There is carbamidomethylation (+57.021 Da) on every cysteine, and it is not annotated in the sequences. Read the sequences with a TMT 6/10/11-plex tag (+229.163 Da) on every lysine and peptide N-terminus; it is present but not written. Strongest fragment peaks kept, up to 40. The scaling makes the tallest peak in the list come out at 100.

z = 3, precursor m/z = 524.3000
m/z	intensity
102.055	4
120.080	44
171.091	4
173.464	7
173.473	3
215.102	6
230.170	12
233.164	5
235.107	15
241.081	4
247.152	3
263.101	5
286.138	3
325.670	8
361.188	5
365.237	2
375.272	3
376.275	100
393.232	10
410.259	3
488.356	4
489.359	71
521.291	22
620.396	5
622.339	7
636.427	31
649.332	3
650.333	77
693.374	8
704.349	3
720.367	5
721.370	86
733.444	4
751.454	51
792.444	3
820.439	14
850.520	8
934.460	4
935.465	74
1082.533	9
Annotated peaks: {"y1": 376.275, "b4": 721.370, "b3": 650.333, "b6": 935.465, "y2": 489.359, "y4": 751.454, "immonium F": 120.080, "y3": 636.427, "b2": 521.291, "int DF-CO": 235.107, "b5": 820.439, "whole tag": 230.170, "b1": 393.232, "b7": 1082.533, "a4": 693.374, "y5": 850.520, "a3": 622.339, "int VD": 215.102, "int DF": 263.101, "immonium E": 102.055, "y4-H2O": 733.444, "int AVD": 286.138, "a5": 792.444, "b4-NH3": 704.349, "a1": 365.237}
Top candidate: YQEAVDFLK
Conf.: 99%
Intensity explained: 91%
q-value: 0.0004
Protein: Phospho-2-dehydro-3-deoxyheptonate aldolase (CTHT_0058840, G0SCY7)
Neutral mass: 1569.878 Da

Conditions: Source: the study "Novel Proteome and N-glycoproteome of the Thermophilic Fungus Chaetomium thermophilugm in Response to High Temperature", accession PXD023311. Taxonomy: Thermochaetoides thermophila. Sample conditions: strain: CGMCC 3.17990; material: mycelium; medium: CCM medium; time: 3 days growth; temperature: 30, 50 and 55 °C mixed in one TMT set; fraction: 2. The peptides result from digestion with trypsin. Mass spectrometer Q Exactive Plus, fragmentation HCD.